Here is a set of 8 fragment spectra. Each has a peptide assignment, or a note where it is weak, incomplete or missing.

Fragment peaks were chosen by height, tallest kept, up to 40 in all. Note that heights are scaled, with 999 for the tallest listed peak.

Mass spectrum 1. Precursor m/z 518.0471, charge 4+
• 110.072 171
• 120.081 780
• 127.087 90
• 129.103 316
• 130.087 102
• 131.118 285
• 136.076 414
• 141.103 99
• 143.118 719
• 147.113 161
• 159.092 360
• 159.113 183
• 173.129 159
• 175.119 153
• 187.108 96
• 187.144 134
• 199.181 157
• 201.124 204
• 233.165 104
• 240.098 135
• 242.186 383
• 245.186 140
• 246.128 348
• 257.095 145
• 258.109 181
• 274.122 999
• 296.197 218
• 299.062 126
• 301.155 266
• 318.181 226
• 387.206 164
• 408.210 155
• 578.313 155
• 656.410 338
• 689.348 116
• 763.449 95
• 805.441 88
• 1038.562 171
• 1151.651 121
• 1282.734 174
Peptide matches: {"(cam)-KKPAGPSVSELIVQAVSSSK": "very low, 15%", "KK(cam)PAGPSVSELIVQAVSSSK": "very low, 10%", "KKPAGPSVSE(cam)LIVQAVSSSK": "very low, 10%"}
Same sequence; the site is what is uncertain.
Interpreted peaks, taking the likeliest candidate:
• 110.072 171 ?
• 120.081 780 ?
• 127.087 90 ?
• 129.103 316 y1-H2O
• 130.087 102 y1-NH3
• 131.118 285 ?
• 136.076 414 ?
• 141.103 99 ?
• 143.118 719 ?
• 147.113 161 y1
• 159.092 360 ?
• 159.113 183 ?
• 173.129 159 ?
• 175.119 153 ?
• 187.108 96 ?
• 187.144 134 ?
• 199.181 157 ?
• 201.124 204 ?
• 233.165 104 ?
• 240.098 135 ?
• 242.186 383 ?
• 245.186 140 ?
• 246.128 348 ?
• 257.095 145 ?
• 258.109 181 ?
• 274.122 999 ?
• 296.197 218 ?
• 299.062 126 ?
• 301.155 266 ?
• 318.181 226 ?
• 387.206 164 ?
• 408.210 155 y4
• 578.313 155 y6
• 656.410 338 ?
• 689.348 116 y7-NH3
• 763.449 95 ?
• 805.441 88 y8
• 1038.562 171 b10
• 1151.651 121 b11
• 1282.734 174 ?

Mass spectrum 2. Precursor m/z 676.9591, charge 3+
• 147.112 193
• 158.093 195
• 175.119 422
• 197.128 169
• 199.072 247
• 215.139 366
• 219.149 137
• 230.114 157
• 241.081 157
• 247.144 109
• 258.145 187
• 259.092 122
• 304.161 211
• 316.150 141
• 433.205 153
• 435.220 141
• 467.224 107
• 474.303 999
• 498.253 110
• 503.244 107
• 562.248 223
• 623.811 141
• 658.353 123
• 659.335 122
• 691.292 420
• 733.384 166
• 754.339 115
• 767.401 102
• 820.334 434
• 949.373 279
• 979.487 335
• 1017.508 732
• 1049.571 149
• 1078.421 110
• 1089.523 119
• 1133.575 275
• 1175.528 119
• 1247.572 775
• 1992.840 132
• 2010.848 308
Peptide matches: {"(cam)-ELEHKQEEEEEEEER": "low, 40%", "ELEH(cam)KQEEEEEEEER": "very low, 15%", "ELEHKQE(cam)EEEEEEER": "very low, 5%", "ELEHK(cam)QEEEEEEEER": "very low, 5%"}
Same sequence; the site is what is uncertain.
Interpreted peaks, taking the likeliest candidate:
• 147.112 193 ?
• 158.093 195 y1-NH3
• 175.119 422 y1
• 197.128 169 ?
• 199.072 247 ?
• 215.139 366 ?
• 219.149 137 ?
• 230.114 157 ?
• 241.081 157 ?
• 247.144 109 ?
• 258.145 187 ?
• 259.092 122 ?
• 304.161 211 y2
• 316.150 141 ?
• 433.205 153 y3
• 435.220 141 ?
• 467.224 107 b7-H2O++
• 474.303 999 ?
• 498.253 110 ?
• 503.244 107 ?
• 562.248 223 y4
• 623.811 141 ?
• 658.353 123 ?
• 659.335 122 ?
• 691.292 420 y5
• 733.384 166 ?
• 754.339 115 ?
• 767.401 102 ?
• 820.334 434 y6
• 949.373 279 y7
• 979.487 335 ?
• 1017.508 732 ?
• 1049.571 149 ?
• 1078.421 110 y8
• 1089.523 119 ?
• 1133.575 275 ?
• 1175.528 119 ?
• 1247.572 775 ?
• 1992.840 132 ?
• 2010.848 308 ?

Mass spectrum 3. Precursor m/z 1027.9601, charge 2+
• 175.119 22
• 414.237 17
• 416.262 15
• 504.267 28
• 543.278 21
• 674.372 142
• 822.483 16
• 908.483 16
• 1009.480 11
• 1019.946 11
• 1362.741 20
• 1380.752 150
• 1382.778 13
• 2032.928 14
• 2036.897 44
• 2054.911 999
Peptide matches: {"AKQEEKEEEEEEEAVAR with a sodium ion in place of a proton (+21.982 Da) (unlocalised)": "low, 40%"}
Interpreted peaks:
• 175.119 22 y1
• 414.237 17 ?
• 416.262 15 y4
• 504.267 28 ?
• 543.278 21 ?
• 674.372 142 ?
• 822.483 16 ?
• 908.483 16 ?
• 1009.480 11 ?
• 1019.946 11 ?
• 1362.741 20 ?
• 1380.752 150 ?
• 1382.778 13 ?
• 2032.928 14 ?
• 2036.897 44 ?
• 2054.911 999 precursor

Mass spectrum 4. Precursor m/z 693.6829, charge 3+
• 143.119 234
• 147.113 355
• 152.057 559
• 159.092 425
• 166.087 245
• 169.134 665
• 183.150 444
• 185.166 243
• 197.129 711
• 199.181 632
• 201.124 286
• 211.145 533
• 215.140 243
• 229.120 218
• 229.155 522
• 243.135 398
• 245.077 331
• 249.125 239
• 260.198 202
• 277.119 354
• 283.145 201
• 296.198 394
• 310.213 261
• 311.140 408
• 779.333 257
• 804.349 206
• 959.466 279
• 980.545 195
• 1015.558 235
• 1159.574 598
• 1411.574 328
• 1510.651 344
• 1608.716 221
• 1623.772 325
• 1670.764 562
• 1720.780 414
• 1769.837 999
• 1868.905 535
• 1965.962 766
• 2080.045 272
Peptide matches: {"LPVVIGGLLDVDC(cam)SEDVIK, carrying a calcium ion in place of two protons (+37.947 Da) at an undetermined site": "low, 40%"}
Interpreted peaks:
• 143.119 234 ?
• 147.113 355 y1
• 152.057 559 ?
• 159.092 425 ?
• 166.087 245 ?
• 169.134 665 ?
• 183.150 444 a2
• 185.166 243 ?
• 197.129 711 ?
• 199.181 632 ?
• 201.124 286 ?
• 211.145 533 b2
• 215.140 243 ?
• 229.120 218 ?
• 229.155 522 ?
• 243.135 398 ?
• 245.077 331 ?
• 249.125 239 ?
• 260.198 202 y2
• 277.119 354 ?
• 283.145 201 ?
• 296.198 394 int PVV
• 310.213 261 b3
• 311.140 408 ?
• 779.333 257 ?
• 804.349 206 ?
• 959.466 279 ?
• 980.545 195 ?
• 1015.558 235 ?
• 1159.574 598 ?
• 1411.574 328 ?
• 1510.651 344 ?
• 1608.716 221 ?
• 1623.772 325 ?
• 1670.764 562 y15
• 1720.780 414 b16
• 1769.837 999 y16
• 1868.905 535 y17
• 1965.962 766 y18
• 2080.045 272 ?

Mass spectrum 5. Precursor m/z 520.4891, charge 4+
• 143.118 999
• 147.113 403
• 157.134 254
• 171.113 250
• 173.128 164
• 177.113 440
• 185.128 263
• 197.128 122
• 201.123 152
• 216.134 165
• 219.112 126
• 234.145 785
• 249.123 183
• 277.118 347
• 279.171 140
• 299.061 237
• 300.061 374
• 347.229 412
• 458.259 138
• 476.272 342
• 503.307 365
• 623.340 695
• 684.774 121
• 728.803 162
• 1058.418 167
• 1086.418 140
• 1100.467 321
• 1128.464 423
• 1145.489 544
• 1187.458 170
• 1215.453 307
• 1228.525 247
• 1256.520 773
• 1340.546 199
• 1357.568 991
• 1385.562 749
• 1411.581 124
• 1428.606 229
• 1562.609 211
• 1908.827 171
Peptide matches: {"GIVDQSQQAYQEAFEISK plus a calcium ion in place of two protons (+37.947 Da), site not determined": "fairly high, 90%"}
Interpreted peaks:
• 143.118 999 a2
• 147.113 403 y1
• 157.134 254 ?
• 171.113 250 b2
• 173.128 164 int IS-CO
• 177.113 440 ?
• 185.128 263 ?
• 197.128 122 ?
• 201.123 152 int IS
• 216.134 165 y2-H2O
• 219.112 126 int AF
• 234.145 785 y2
• 249.123 183 int FE-CO
• 277.118 347 int FE
• 279.171 140 ?
• 299.061 237 ?
• 300.061 374 ?
• 347.229 412 y3
• 458.259 138 y4-H2O
• 476.272 342 y4
• 503.307 365 ?
• 623.340 695 y5
• 684.774 121 ?
• 728.803 162 ?
• 1058.418 167 ?
• 1086.418 140 ?
• 1100.467 321 a10
• 1128.464 423 b10
• 1145.489 544 ?
• 1187.458 170 ?
• 1215.453 307 ?
• 1228.525 247 a11
• 1256.520 773 b11
• 1340.546 199 ?
• 1357.568 991 a12
• 1385.562 749 b12
• 1411.581 124 ?
• 1428.606 229 ?
• 1562.609 211 ?
• 1908.827 171 y16

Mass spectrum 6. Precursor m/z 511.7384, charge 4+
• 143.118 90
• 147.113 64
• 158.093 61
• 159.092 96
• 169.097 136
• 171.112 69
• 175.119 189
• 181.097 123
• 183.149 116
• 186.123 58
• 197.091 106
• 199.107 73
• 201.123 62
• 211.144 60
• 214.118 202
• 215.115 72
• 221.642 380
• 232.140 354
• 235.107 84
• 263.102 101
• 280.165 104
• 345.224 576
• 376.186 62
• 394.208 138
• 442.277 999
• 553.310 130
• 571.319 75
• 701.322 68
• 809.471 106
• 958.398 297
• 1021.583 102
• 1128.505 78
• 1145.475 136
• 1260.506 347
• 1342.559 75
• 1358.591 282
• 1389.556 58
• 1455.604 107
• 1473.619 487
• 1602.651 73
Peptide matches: {"VNPTVFFDITADDEPLGR with a calcium ion in place of two protons (+37.947 Da) (unlocalised)": "low, 40%"}
Interpreted peaks:
• 143.118 90 int LG-CO
• 147.113 64 ?
• 158.093 61 y1-NH3
• 159.092 96 ?
• 169.097 136 ?
• 171.112 69 int LG
• 175.119 189 y1
• 181.097 123 int PT-H2O
• 183.149 116 int PL-CO
• 186.123 58 a2
• 197.091 106 b2-NH3
• 199.107 73 int PT
• 201.123 62 int TV
• 211.144 60 int PL
• 214.118 202 b2
• 215.115 72 y2-NH3
• 221.642 380 y4++
• 232.140 354 y2
• 235.107 84 int FD-CO
• 263.102 101 int FD
• 280.165 104 ?
• 345.224 576 y3
• 376.186 62 int FDI
• 394.208 138 b4-H2O
• 442.277 999 y4
• 553.310 130 y5-H2O
• 571.319 75 y5
• 701.322 68 ?
• 809.471 106 ?
• 958.398 297 ?
• 1021.583 102 ?
• 1128.505 78 ?
• 1145.475 136 ?
• 1260.506 347 ?
• 1342.559 75 ?
• 1358.591 282 b12
• 1389.556 58 ?
• 1455.604 107 b13-H2O
• 1473.619 487 b13
• 1602.651 73 b14

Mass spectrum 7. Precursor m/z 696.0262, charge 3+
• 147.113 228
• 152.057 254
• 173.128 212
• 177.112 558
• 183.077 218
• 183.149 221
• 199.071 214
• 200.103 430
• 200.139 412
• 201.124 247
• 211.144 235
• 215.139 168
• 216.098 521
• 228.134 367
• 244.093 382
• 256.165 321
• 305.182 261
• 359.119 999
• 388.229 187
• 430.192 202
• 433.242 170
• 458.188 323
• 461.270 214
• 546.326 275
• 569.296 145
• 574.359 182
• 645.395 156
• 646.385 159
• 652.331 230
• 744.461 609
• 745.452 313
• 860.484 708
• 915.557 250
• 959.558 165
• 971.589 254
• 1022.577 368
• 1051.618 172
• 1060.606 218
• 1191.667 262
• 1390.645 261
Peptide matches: {"(cam)-GEDVPLTEQTVSQVLQSAK": "medium, 70%"}
Interpreted peaks:
• 147.113 228 y1
• 152.057 254 ?
• 173.128 212 ?
• 177.112 558 ?
• 183.077 218 ?
• 183.149 221 ?
• 199.071 214 ?
• 200.103 430 ?
• 200.139 412 y2-H2O
• 201.124 247 y2-NH3
• 211.144 235 ?
• 215.139 168 ?
• 216.098 521 a2
• 228.134 367 ?
• 244.093 382 b2
• 256.165 321 ?
• 305.182 261 y3
• 359.119 999 b3
• 388.229 187 ?
• 430.192 202 a4
• 433.242 170 y4
• 458.188 323 b4
• 461.270 214 ?
• 546.326 275 y5
• 569.296 145 int PLTEQ
• 574.359 182 ?
• 645.395 156 y6
• 646.385 159 ?
• 652.331 230 ?
• 744.461 609 ?
• 745.452 313 ?
• 860.484 708 y8
• 915.557 250 ?
• 959.558 165 y9
• 971.589 254 ?
• 1022.577 368 ?
• 1051.618 172 ?
• 1060.606 218 y10
• 1191.667 262 ?
• 1390.645 261 ?

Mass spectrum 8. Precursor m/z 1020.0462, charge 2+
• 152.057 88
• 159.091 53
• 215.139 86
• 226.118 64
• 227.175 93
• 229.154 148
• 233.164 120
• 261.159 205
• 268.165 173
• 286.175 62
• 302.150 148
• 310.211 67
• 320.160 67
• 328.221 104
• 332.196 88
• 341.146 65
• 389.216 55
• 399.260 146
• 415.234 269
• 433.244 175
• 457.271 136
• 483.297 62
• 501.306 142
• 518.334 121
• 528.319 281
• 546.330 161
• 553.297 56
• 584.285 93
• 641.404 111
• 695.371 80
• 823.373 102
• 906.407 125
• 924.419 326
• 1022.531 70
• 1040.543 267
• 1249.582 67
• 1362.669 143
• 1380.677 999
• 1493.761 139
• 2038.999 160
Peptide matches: {"LFATLLPQDPTFHTPLDL": "fairly high, 90%"}
Calculated mass: 2038.0775 Da | Matched intensity: 74%
Interpreted peaks:
• 152.057 88 ?
• 159.091 53 ?
• 215.139 86 int TL
• 226.118 64 int PQ
• 227.175 93 int LL
• 229.154 148 ?
• 233.164 120 a2
• 261.159 205 b2
• 268.165 173 int ATL-H2O
• 286.175 62 int ATL
• 302.150 148 int FAT-H2O
• 310.211 67 int TLL-H2O
• 320.160 67 int FAT
• 328.221 104 int TLL
• 332.196 88 b3
• 341.146 65 int PQD
• 389.216 55 ?
• 399.260 146 int ATLL
• 415.234 269 b4-H2O
• 433.244 175 b4
• 457.271 136 ?
• 483.297 62 ?
• 501.306 142 ?
• 518.334 121 a5
• 528.319 281 b5-H2O
• 546.330 161 b5
• 553.297 56 ?
• 584.285 93 int PTFHT
• 641.404 111 b6-H2O
• 695.371 80 y6
• 823.373 102 ?
• 906.407 125 ?
• 924.419 326 ?
• 1022.531 70 y9-H2O
• 1040.543 267 y9
• 1249.582 67 ?
• 1362.669 143 y12-H2O
• 1380.677 999 y12
• 1493.761 139 y13
• 2038.999 160 ?

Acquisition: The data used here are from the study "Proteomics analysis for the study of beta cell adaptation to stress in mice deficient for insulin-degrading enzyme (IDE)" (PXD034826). Sample origin: Mus musculus. Proteins were digested with trypsin. Analysis was carried out on timsTOF. Charge deconvolution was applied to those fragments whose charge was readable.